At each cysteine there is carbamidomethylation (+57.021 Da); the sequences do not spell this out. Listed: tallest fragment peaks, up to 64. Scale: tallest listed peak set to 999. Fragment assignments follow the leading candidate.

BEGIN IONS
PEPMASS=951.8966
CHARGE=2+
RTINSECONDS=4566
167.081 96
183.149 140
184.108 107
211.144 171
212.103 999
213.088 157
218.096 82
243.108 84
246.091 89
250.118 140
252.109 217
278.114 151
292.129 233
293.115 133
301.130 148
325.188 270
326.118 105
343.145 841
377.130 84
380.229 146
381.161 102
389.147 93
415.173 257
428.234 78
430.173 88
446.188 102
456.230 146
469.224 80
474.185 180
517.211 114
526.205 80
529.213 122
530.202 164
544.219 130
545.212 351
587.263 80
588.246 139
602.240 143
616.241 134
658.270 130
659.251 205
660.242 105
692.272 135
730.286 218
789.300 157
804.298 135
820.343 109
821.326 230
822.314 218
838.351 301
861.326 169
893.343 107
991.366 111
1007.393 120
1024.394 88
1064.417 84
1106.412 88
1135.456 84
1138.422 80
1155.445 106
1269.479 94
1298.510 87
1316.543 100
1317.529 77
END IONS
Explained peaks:
ion	m/z
y6	838.351
b3	325.188
y2-H2O	292.129
y6-NH3	821.326
b2	211.144
b4	456.230
a2	183.149
y2-NH3	293.115
b11	1316.543
b5	587.263
a4	428.234
Suggested sequence: IPNMMAN[Deamidated]EYHNYNQY
P(correct): 55%
Competing matches: IPNMMANEYHNYNQY at M+1, probability 10%
Observed mass: 1901.779 Da

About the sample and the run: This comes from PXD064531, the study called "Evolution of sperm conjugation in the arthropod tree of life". Conditions of this sample: organism: Cuerna striata; material: spermatostyles (pooled from several males); extract: SDS-PAGE gel slice, in-gel tryptic digest; fraction: gel slice 4. The peptides come from proteins digested with trypsin. The measurements were made on Orbitrap Fusion Lumos.